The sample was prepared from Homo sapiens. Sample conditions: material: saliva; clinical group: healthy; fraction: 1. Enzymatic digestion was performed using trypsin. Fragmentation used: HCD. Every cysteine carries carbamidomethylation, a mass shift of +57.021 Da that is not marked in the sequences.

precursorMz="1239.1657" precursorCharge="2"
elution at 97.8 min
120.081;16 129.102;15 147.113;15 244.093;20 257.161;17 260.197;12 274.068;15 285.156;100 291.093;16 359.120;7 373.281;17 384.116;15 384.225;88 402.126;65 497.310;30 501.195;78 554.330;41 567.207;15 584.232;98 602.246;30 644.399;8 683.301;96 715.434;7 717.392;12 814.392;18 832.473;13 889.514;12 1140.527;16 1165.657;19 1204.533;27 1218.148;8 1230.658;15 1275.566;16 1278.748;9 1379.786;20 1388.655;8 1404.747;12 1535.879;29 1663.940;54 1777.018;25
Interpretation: [+43.0058]-DDQVTVIGAGVTLHEALAAAELLK
Match probability: 0.99
Other candidates: none
Elemental formula: C108H181N29O37; Theoretical neutral mass: 2476.3173 Da; Intensity explained: 70%; Protein: Transketolase (TKT, P29401); Neutral mass: 2476.317 Da; Order not shown by the fragments: D1-D2, G8-A9, G10-V11, H14-L17, A19-E21
Marked peaks:
129.102 y1-H2O+
147.113 y1+
244.093 internal-DQ
260.197 y2+
274.068 b2+
285.156 internal-GAGV
373.281 y3+
384.116 b3-H2O+
402.126 b3+
501.195 b4+
584.232 b5-H2O+
602.246 b5+
644.399 y6+
683.301 b6-H2O+
715.434 y7+
814.392 b7+
832.473 y17++
1165.657 y11+
1230.658 prec-NH3++
1278.748 y12+
1379.786 y13+
1535.879 y15+
1663.940 y17+
1777.018 y18+